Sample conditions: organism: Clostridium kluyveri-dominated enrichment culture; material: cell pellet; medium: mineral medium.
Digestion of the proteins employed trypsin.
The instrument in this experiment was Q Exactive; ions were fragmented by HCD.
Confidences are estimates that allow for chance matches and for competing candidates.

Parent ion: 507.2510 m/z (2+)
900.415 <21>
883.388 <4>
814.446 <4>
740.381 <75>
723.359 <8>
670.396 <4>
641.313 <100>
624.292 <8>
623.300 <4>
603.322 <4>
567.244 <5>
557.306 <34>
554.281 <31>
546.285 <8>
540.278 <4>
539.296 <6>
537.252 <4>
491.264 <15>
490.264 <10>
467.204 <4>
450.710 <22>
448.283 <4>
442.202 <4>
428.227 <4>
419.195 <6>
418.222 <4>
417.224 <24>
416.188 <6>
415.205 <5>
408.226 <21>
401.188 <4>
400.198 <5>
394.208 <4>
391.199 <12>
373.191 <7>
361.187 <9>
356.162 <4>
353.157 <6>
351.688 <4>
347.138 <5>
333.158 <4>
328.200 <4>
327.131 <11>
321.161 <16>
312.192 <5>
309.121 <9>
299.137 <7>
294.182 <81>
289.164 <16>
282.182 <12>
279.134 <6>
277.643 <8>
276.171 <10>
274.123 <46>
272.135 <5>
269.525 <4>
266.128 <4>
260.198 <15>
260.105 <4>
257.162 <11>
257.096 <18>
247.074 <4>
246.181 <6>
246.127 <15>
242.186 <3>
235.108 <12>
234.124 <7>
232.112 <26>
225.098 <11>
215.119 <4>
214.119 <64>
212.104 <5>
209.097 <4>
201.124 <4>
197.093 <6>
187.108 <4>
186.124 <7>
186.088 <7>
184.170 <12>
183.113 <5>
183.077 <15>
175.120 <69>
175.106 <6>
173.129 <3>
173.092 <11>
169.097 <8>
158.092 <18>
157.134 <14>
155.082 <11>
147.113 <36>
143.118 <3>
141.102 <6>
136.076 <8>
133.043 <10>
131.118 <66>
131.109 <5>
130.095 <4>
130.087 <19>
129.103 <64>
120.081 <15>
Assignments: 641.31 (y5) | 740.38 (y6) | 175.12 (y1) | 274.12 (b2) | 554.28 (y4) | 417.22 (y3) | 450.71 (y7(2+)) | 900.42 (y7) | 158.09 (y1-NH3) | 321.16 (y5(2+)) | 289.16 (y2) | 246.13 (a2) | 133.04 (Imm-C(cam)) | 624.29 (y5-NH3) | 277.64 (y4(2+)) | 723.36 (y6-NH3) | 373.19 (b3) | 353.16 (internal SHQ) | 347.14 (internal C[+57.0215]VS) | 400.20 (y3-NH3) | 272.14 (y2-NH3) | 442.20 (y7-NH3(2+)) | 623.30 (y5-H2O) | 883.39 (y7-NH3) | 537.25 (y4-NH3) | 467.20 (internal SHQN)
Sequence: LC[+57.0215]VSHQNR 0.99
Modifications: carbamidomethylation on C2; Chemical formula: C40H68N16O13S; Calculated monoisotopic mass: 1012.4872 Da; Error: +0.2 ppm; Explained intensity: 38%; Backbone bonds with an ion: 7 of 7; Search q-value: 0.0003; Precursor neutral mass: 1012.487 Da